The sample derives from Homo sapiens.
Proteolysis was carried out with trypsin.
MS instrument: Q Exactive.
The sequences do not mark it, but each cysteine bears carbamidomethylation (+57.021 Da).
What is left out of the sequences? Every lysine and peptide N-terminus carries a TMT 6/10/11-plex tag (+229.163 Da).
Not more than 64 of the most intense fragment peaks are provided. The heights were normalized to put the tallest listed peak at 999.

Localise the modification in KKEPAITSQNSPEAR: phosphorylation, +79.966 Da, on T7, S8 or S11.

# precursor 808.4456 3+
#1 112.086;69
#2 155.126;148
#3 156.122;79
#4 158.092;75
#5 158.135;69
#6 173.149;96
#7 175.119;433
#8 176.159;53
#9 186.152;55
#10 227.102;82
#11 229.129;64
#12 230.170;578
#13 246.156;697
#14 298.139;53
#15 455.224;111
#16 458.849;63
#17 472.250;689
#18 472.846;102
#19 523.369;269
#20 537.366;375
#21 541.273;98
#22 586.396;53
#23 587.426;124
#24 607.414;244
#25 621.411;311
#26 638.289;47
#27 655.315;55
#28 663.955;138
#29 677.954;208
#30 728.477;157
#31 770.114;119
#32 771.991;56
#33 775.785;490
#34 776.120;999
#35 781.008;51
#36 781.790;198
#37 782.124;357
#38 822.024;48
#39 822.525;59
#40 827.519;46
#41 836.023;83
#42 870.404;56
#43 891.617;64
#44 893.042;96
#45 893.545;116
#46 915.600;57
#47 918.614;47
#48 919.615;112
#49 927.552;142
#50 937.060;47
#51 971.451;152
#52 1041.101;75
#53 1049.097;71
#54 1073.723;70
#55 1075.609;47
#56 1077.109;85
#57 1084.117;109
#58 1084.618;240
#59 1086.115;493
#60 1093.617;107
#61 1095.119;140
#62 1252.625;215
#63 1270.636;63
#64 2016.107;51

Looking at b8++ at 771.991, b9++ at 836.023 and b10++ at 893.042, the match is with S11, not with S8. S11, not T7, is consistent with b7++ at 728.477, b9++ at 836.023 and b10++ at 893.042. With the modification at S11, the peptide reads KKEPAITSQNS(+79.97)PEAR.

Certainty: 99%
Ions assigned:
m/z 112.086: Imm-R-NH3
m/z 158.092: y1-NH3
m/z 175.119: y1
m/z 227.102: int. EP
m/z 229.129: y2-NH3
m/z 230.170: whole tag
m/z 246.156: y2
m/z 298.139: int. EPA
m/z 455.224: y4-NH3
m/z 472.250: y4
m/z 472.846: b2++
m/z 537.366: b3++
m/z 541.273: y5-H3PO4
m/z 587.426: b1
m/z 621.411: b5++
m/z 655.315: y6-H3PO4
m/z 677.954: b6++
m/z 728.477: b7++
m/z 771.991: b8++
m/z 775.785: precursor-H3PO4+++
m/z 776.120: precursor-H3PO4+++ 13C
m/z 836.023: b9++
m/z 870.404: y8-H3PO4
m/z 893.042: b10++
m/z 893.545: b10++ 13C
m/z 927.552: b11-H3PO4++
m/z 971.451: y9-H3PO4
m/z 1073.723: b3
m/z 1252.625: y12-H3PO4